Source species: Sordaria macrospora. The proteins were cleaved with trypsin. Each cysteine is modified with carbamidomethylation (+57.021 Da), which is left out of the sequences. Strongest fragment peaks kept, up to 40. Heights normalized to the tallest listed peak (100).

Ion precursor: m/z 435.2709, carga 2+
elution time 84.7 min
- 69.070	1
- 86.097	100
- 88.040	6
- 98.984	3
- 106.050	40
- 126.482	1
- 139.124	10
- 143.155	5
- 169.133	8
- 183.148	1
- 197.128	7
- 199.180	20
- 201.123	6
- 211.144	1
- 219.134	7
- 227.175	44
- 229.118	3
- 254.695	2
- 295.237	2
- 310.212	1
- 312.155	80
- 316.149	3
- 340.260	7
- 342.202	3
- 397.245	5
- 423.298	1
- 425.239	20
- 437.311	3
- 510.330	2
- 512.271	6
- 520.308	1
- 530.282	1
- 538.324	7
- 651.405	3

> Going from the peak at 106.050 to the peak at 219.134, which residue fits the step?
The match is leucine or isoleucine (L/I): gap 113.084, residue mass 113.084.

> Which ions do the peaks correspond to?
y1	106.050
y2	219.134
y5	530.282
b2	227.175
b3	340.260
b4	437.311
b6	651.405
y1-H2O	88.040
y2-H2O	201.123
y3-H2O	316.149
y5-H2O	512.271
a2	199.180
internal PV-CO	169.133
internal IP-CO	183.148
internal PV	197.128
internal IP	211.144
internal DL	229.118
internal IPV	310.212
internal PVD	312.155
internal LIPV	423.298
internal IPVD	425.239
immonium L/I	86.097

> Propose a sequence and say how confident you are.
ILIPVDLS (almost certain, 98%)

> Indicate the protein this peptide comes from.
ATP citrate synthase (acl2, A0A8S8ZNP2), residues 171 to 178.

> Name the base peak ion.
The peak at m/z 86.097 belongs to immonium L/I, i.e. the immonium ion of leucine or isoleucine.

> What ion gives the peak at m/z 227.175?
m/z 227.175 represents b2, namely the first 2 residues (IL), charge 1+.